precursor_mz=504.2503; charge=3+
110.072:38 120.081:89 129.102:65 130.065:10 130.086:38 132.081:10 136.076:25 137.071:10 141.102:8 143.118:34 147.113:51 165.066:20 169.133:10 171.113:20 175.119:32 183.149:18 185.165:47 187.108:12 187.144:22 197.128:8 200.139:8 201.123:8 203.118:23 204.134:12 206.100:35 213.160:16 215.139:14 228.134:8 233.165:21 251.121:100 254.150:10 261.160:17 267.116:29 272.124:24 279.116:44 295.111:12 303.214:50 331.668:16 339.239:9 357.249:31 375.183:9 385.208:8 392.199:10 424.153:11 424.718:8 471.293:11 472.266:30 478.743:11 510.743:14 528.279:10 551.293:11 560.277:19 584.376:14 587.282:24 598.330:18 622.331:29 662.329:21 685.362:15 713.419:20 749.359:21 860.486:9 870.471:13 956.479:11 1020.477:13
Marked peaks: imm. F 120.081, y1 175.119, a2 251.121, internal-VGD 272.124, b2 279.116, y2 303.214, y5++ 331.668, y6++ 375.183, internal-LVGD 385.208, b3 392.199, y7++ 424.718, y9-CH4SO++ 478.743, y9++ 510.743, y10-CH4SO++ 528.279, y10++ 560.277, y5-CH4SO 598.330, y5 662.329, y6-CH4SO 685.362, y6 749.359, y9-CH4SO 956.479, y9 1020.477
Peptide matches:
1) MFLVGDVSPM[+15.9949]DKR - high, 99%
Mods: oxidation on M10
Elemental formula: C65H107N17O20S2
Calculated mass: 1509.7320 Da
Precursor error: -1.9 ppm
Matched intensity: 38%
Bond coverage: 8 of 12
From protein: Methionine aminopeptidase (map, B6EK58)
Residues: 122-134
Neutral mass: 1509.729 Da
Order not fixed by the main ion series: M1-F2, G5-D6, P9-D11

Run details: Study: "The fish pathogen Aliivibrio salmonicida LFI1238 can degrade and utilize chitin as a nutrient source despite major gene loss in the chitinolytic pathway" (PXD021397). Species of origin: Aliivibrio salmonicida LFI1238. Conditions of this sample: strain: LFI1238; medium: minimal medium with 1% beta-chitin as sole carbon source; time: mid-exponential phase. Proteins were proteolysed with trypsin. Instrument = Q Exactive; fragmentation = HCD.